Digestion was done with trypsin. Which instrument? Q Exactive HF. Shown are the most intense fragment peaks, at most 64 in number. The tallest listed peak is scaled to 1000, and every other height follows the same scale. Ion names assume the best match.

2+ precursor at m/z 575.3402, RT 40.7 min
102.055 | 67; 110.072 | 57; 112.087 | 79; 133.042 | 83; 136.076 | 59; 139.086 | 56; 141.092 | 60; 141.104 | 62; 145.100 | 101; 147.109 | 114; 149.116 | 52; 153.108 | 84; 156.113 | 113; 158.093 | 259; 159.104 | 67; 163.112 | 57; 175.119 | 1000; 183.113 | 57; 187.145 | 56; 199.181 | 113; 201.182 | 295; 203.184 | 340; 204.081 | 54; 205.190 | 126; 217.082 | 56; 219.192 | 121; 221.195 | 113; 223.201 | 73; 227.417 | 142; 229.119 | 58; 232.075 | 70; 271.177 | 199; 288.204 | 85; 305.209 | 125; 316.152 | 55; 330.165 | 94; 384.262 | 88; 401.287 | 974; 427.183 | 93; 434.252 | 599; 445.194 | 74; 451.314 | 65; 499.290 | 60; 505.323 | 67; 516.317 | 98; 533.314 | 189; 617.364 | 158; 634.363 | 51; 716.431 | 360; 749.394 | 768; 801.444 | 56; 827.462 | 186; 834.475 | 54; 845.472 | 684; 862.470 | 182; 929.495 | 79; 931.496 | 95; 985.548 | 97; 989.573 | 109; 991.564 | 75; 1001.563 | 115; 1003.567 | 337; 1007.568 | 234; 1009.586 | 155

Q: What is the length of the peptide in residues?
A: A total of 7 residues.

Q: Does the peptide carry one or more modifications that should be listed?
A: Yes, specifically an iTRAQ 8-plex tag on the N-terminus.

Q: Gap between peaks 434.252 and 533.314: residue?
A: The gap comes to 99.062. The residue that fits is valine (V), residue mass 99.068.

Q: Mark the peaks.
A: 175.119: y_1 +R | 288.204: y_2 +L | 401.287: y_3 +L | 516.317: y_4 +D | 617.364: y_5 +T | 716.431: y_6 +V | 434.252: b_1 +(+304.21)-E | 533.314: b_2 +V | 634.363: b_3 +T | 749.394: b_4 +D | 862.470: b_5 +L | 158.093: y_1-NH3 | 271.177: y_2-NH3 | 384.262: y_3-NH3 | 499.290: y_4-NH3 | 505.323: a_2 | 217.082: int(TD) | 229.119: int(DL) | 316.152: int(VTD) | 330.165: int(TDL) | 102.055: imm E | 112.087: imm R-NH3

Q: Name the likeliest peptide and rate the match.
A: {"(+304.21)-EVTDLLR": "high, 99%"}

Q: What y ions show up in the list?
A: y1, y2, y3, y4, y5 and y6.

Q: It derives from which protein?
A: TOPBP1 interacting checkpoint and replication regulator (TICRR, A0A452DVQ0), residues 755 to 761 (shared; other genes: 4).